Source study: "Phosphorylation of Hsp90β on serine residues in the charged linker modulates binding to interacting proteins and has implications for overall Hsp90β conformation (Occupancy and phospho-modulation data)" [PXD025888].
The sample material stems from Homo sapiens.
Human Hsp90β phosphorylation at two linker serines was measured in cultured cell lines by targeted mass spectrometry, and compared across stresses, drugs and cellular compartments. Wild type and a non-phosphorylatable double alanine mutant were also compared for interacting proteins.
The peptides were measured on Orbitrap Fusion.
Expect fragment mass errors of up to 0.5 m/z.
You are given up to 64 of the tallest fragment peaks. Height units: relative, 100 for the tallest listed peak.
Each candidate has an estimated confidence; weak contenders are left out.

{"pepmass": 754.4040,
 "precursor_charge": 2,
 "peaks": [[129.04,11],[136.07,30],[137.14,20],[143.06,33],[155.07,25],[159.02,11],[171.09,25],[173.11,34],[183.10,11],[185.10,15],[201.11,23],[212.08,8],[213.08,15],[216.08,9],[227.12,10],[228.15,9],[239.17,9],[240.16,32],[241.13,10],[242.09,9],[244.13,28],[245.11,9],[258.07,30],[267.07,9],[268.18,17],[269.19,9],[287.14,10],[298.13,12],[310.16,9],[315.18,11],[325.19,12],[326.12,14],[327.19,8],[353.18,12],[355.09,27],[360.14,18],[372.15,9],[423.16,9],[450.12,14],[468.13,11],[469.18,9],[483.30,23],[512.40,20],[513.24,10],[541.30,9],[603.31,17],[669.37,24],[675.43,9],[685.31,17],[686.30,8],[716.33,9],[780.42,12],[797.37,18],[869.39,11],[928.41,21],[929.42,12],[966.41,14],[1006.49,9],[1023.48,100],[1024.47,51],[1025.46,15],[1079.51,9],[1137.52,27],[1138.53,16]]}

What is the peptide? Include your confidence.
GISLNPEQWSQLK(+8), probability 99%

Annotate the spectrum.
143.06: a2, 155.07: y1, 159.02: imm(W), 171.09: b2, 240.16: b3-H2O, 258.07: b3, 268.18: y2, 353.18: b4-H2O, 468.13: b5-NH3, 483.30: y4, 512.40: y8²⁺, 669.37: y5, 797.37: y6, 1006.49: y8-NH3, 1023.48: y8, 1024.47: y8 M+1, 1137.52: y9, 1138.53: y9 M+1